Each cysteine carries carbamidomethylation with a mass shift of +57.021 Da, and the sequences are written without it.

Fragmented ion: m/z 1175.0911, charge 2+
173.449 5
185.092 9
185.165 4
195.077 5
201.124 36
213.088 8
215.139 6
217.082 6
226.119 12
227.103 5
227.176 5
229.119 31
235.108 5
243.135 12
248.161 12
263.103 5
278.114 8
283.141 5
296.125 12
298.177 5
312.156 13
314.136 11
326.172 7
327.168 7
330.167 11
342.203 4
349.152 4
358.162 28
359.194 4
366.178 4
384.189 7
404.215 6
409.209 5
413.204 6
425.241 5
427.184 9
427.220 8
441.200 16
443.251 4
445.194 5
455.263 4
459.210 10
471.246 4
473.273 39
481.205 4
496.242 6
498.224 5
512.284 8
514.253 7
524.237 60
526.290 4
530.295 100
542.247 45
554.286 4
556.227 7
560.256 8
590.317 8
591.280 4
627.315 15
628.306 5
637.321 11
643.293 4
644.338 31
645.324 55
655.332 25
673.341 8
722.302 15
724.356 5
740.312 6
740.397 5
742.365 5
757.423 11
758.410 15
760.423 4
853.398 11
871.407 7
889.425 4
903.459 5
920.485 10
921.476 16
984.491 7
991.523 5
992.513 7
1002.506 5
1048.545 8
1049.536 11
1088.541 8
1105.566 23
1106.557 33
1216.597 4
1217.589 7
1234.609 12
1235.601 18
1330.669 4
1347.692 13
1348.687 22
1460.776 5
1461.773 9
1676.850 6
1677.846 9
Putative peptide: DIETTISEILEGGAYINGPQTK
Probability: 0.99
Mods: none
Formula: C102H165N25O38
Calculated mass: 2348.1747 Da
Precursor mass error: -3.0 ppm
Intensity explained: 57%
Bond coverage: 17 of 21
From protein: DegT/DnrJ/EryC1/StrS aminotransferase family protein (degT, D5RFH1)
Protein positions: 25-46
Taxon: Fusobacterium nucleatum
Neutral mass: 2348.168 Da
Order not shown by the fragments: D1-I2, S7-E8, P19-Q20, T21-K22
Explained peaks: a2 (201.124), internal TI (215.139), internal SE (217.082), internal PQ (226.119), internal IL (227.176), b2 (229.119), internal AY (235.108), internal IE (243.135), y2 (248.161), internal GPQ (283.141), internal PQT (327.168), a3 (330.167), internal GGAY (349.152), b3 (358.162), y3-NH3 (359.194), internal GPQT (384.189), b4-H2O (441.200), internal ISEI (443.251), y4-H2O (455.263), b4 (459.210), y4 (473.273), y5-H2O (512.284), y5 (530.295), b5-H2O (542.247), b5 (560.256), y6-NH3 (627.315), y6 (644.338), b6-H2O (655.332), b6 (673.341), y7-NH3 (740.397), b7-H2O (742.365), y7 (757.423), b8-H2O (871.407), b8 (889.425), y8-NH3 (903.459), y8 (920.485), b9-H2O (984.491), y9 (991.523), b9 (1002.506), y10 (1048.545), y11-NH3 (1088.541), y11 (1105.566), y12-H2O (1216.597), y12-NH3 (1217.589), y12 (1234.609), y13-NH3 (1330.669), y13 (1347.692), y14 (1460.776), y16 (1676.850), y16 isotope (1677.846)

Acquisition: The biological source of the sample is Fusobacterium nucleatum subsp. nucleatum ATCC 23726. Experimental condition: strain: ATCC 23726; material: cells; genome: NZ_CP028109.1. Digestion: trypsin. The mass spectrometer used was Orbitrap Fusion, with HCD as the fragmentation method.